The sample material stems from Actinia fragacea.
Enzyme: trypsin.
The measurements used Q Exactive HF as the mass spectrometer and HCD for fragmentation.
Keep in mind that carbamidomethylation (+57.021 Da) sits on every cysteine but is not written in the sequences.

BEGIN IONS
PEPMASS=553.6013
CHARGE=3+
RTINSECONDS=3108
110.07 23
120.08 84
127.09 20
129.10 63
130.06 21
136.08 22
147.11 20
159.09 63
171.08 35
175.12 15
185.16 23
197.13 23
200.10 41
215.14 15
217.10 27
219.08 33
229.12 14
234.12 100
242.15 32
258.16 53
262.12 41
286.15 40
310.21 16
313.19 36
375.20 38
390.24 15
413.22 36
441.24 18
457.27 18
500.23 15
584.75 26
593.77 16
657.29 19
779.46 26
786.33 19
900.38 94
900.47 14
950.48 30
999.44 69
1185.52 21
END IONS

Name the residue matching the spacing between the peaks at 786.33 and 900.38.
Observed 114.05, residue mass 114.04, matched to asparagine (N).

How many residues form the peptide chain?
13 amino acid residues.

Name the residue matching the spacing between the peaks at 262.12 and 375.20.
A residue mass of 113.08, that of leucine or isoleucine (L/I), matches the observed gap of 113.08.

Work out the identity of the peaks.
y1 175.12
y3 413.22
y5 657.29
y6 786.33
y7 900.38
y8 999.44
y8^2 500.23
y9 1185.52
b2 262.12
b3 375.20
y9-NH3^2 584.75
a2 234.12
int(VW-CO) 258.16
int(VW) 286.15
imm H 110.07
imm F 120.08
imm W 159.09

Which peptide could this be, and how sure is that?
{"NFLVWVNEEDHTR": 0.99}

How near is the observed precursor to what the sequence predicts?
We calculate m/z 553.6022, so the error is -1.7 ppm.

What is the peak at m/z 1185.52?
That's y9 at m/z 1185.52, in other words the last 9 residues (WVNEEDHTR), charge 1+.

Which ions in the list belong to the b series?
b2 and b3.